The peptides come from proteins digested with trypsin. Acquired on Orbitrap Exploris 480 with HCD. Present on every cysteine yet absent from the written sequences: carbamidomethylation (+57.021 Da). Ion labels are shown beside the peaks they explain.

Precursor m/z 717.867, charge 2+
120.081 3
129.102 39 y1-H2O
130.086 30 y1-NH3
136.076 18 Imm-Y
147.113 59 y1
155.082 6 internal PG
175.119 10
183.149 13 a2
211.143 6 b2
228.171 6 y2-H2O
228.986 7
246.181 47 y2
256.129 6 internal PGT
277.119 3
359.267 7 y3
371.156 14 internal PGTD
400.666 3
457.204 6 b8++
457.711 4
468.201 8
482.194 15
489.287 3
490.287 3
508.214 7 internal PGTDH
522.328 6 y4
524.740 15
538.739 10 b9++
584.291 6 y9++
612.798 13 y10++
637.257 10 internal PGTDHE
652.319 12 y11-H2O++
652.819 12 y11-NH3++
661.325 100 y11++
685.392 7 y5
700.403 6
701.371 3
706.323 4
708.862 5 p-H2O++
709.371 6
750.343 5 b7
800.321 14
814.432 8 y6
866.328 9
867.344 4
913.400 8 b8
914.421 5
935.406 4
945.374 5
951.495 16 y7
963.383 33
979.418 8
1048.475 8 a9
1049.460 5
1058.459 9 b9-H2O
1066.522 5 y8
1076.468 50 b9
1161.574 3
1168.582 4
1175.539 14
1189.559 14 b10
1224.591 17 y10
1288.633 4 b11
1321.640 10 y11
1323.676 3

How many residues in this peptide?
Residues: 12.

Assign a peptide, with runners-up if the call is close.
IPGTDHEYYIVK (confidence 99%)

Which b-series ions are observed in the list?
b2, b7, b8, b9, b10 and b11.

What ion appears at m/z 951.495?
The ion y7 gives the peak at m/z 951.495; it corresponds to the last 7 residues (HEYYIVK), charge 1+.

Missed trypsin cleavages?
Missed cleavages: none.

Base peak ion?
The signal at m/z 661.325 corresponds to y11++, namely the last 11 residues (PGTDHEYYIVK), charge 2+.